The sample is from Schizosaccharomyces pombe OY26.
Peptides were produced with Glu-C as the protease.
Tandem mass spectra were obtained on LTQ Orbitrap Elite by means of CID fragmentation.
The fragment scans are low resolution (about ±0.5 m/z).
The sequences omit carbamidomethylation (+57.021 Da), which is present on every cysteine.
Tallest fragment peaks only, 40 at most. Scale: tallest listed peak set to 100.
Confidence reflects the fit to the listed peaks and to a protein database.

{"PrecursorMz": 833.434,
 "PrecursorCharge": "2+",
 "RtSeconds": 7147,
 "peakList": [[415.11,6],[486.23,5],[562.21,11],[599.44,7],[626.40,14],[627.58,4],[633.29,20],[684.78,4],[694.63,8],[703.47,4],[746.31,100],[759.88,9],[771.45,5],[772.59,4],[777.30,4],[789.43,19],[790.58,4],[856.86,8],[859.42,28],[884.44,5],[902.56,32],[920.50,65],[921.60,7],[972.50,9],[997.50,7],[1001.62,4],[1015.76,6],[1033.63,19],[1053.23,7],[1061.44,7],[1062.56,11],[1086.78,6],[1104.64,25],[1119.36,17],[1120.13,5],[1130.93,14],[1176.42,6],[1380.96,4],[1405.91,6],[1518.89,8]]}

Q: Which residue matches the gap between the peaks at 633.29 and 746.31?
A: Delta = 113.02; match: leucine or isoleucine (L/I) (residue mass 113.08).

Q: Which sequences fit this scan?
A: LATSYSALILADEGIE - 99%

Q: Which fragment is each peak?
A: {"y5": 562.21, "y6 +A": 633.29, "y7 +L": 746.31, "y8 +I": 859.42, "y9 +L": 972.50, "b9": 920.50, "b10 +L": 1033.63, "b11 +A": 1104.64, "b14 +DEG": 1405.91, "b15 +I": 1518.89, "b8-H2O": 789.43, "b9-H2O": 902.56, "b8-H2O iso1": 790.58, "b9 iso1": 921.60}

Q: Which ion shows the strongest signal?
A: The peak at m/z 746.31 belongs to y7, i.e. the last 7 residues (LADEGIE), charge 1+.

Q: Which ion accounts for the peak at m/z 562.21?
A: The signal at m/z 562.21 corresponds to y5, namely the last 5 residues (DEGIE), charge 1+.

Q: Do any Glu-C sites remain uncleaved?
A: 1 (after E13).

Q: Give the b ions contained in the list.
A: b9, b10, b11, b14 and b15.